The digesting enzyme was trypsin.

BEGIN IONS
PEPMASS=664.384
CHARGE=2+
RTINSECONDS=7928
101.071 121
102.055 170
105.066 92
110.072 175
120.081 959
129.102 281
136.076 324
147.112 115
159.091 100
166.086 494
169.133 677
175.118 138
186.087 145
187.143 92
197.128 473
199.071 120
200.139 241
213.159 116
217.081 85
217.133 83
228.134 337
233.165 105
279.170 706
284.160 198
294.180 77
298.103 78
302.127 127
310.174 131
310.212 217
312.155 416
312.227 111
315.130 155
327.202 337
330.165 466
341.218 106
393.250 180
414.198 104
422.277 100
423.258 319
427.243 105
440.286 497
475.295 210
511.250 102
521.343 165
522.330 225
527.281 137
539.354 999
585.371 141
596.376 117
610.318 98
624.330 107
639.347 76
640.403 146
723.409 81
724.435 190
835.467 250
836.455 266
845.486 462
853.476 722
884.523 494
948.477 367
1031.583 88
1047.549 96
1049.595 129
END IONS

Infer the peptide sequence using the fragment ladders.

The precursor, m/z 664.384 with charge state 2+, has neutral mass 1326.753 Da.

y-ion series, C-terminus onward, starting at 19.018 (water plus a proton):
y1 166.086: +147.068 = F
y2 279.170: +113.084 = L/I
y4 475.295: +196.125 = a mass that would fit P + V
Subtract the last y ion from the whole peptide (MH+): 852.47 = a stretch of undetermined residues

Here is the b series, read from the N-terminus and starting from a proton (1.007):
b2 228.134: +227.127 = a mass that would fit A + R, or L/I + N, or Q + V
b3 327.202: +99.068 = V
b4 440.286: +113.084 = L/I
b5 539.354: +99.068 = V
b6 596.376: +57.022 = G
b7 724.435: +128.059 = Q
b8 853.476: +129.041 = E
b10 1049.595: +196.119 = a mass that would fit P + V
Last b -> MH+ - H2O (whole peptide): 260.16 = a mass that would fit F + L/I

Putting the steps together: [227.127 Da]VLVGQE[196.119 Da]LF. This is not a full sequence. Read L as L or I.

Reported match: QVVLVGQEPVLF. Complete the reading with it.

Gap 227.127 -> QV (227.127)
Gap 196.119 -> PV (196.121)
Peptide mass: 1326.755 Da (calculated).

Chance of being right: 0.99
Peak identities:
* 101.071 = a1
* 102.055 = Imm-E
* 120.081 = Imm-F
* 166.086 = y1
* 169.133 = internal PV-28
* 186.087 = internal GQ
* 197.128 = internal PV
* 200.139 = a2
* 213.159 = internal VL
* 228.134 = b2
* 279.170 = y2
* 310.174 = b3-17
* 310.212 = internal PVL
* 312.227 = internal VVL
* 315.130 = internal GQE
* 327.202 = b3
* 414.198 = internal VGQE
* 422.277 = b4-18
* 423.258 = b4-17
* 440.286 = b4
* 475.295 = y4
* 521.343 = b5-18
* 522.330 = b5-17
* 539.354 = b5
* 596.376 = b6
* 724.435 = b7
* 835.467 = b8-18
* 836.455 = b8-17
* 853.476 = b8
* 1031.583 = b10-18
* 1049.595 = b10